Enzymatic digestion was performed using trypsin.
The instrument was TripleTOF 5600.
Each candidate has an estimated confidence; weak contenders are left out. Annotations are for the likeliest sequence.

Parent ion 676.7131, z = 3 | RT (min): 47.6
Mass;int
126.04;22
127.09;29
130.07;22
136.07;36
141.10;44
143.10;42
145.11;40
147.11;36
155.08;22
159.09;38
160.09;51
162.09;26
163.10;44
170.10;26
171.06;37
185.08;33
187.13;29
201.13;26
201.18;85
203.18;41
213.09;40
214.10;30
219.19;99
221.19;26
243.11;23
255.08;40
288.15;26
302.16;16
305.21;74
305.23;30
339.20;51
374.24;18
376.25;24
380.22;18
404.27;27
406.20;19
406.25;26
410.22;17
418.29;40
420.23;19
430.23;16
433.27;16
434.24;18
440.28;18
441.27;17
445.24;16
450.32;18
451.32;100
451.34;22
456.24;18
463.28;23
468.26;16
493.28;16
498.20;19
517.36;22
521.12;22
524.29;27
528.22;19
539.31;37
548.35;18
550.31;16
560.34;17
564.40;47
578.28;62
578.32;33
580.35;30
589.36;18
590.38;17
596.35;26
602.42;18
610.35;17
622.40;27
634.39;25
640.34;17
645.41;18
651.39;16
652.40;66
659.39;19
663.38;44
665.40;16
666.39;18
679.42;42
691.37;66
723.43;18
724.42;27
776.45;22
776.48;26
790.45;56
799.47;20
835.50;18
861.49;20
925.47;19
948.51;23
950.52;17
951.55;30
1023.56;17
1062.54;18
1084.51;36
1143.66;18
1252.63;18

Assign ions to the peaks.
159.09: Imm-W, 451.32: y1, 539.31: b2, 564.40: y2, 634.39: b3-H2O, 652.40: b3, 679.42: y3, 723.43: b4, 776.48: y4, 951.55: b6, 1252.63: b8

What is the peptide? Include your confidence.
[+304.2054]-SFLALDWDPDLK[+304.2054]
Probability correct: 0.99

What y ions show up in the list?
y1, y2, y3 and y4.

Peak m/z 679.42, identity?
m/z 679.42 corresponds to y3, i.e. the last 3 residues (DLK), charge 1+.